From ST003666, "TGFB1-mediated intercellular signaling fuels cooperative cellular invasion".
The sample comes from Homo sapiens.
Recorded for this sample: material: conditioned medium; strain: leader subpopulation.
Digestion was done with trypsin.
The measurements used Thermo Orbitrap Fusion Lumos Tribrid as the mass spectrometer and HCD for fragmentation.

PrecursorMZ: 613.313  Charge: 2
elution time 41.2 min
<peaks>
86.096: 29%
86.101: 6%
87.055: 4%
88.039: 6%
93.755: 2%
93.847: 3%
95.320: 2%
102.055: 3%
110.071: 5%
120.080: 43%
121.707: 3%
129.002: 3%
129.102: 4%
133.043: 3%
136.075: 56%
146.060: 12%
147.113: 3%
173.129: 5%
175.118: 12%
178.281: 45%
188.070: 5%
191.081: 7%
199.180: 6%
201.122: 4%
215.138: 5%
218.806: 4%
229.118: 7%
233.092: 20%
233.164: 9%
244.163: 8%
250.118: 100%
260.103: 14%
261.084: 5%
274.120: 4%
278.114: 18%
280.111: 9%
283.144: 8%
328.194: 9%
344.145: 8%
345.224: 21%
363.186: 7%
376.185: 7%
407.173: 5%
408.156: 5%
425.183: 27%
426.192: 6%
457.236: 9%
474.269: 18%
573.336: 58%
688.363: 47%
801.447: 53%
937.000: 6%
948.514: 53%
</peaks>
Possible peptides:
- NYFLDVELGR [high]
Molecular formula: C56H84N14O17
Monoisotopic mass: 1224.6139 Da
Intensity explained: 76%
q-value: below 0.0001
Protein match: Cystatin-C (CST3, P01034)
Species: Homo sapiens
Measured neutral mass: 1224.611 Da
Specificity: one end was not made by the enzyme
Residues the ladder does not order: N1-Y2, L8-G9
Fragment assignments: y1 at 175.118 | y3 at 345.224 | y4 at 474.269 | y5 at 573.336 | y6 at 688.363 | y7 at 801.447 | y8 at 948.514 | b2 at 278.114 | b3 at 425.183 | y3-NH3 at 328.194 | y4-NH3 at 457.236 | b2-H2O at 260.103 | b2-NH3 at 261.084 | b3-H2O at 407.173 | b3-NH3 at 408.156 | a1 at 87.055 | a2 at 250.118 | int. LD-CO at 201.122 | int. LD at 229.118 | int. DVE at 344.145 | int. FLD at 376.185 | immonium L/I at 86.096 | immonium D at 88.039 | immonium E at 102.055 | immonium F at 120.080 | immonium Y at 136.075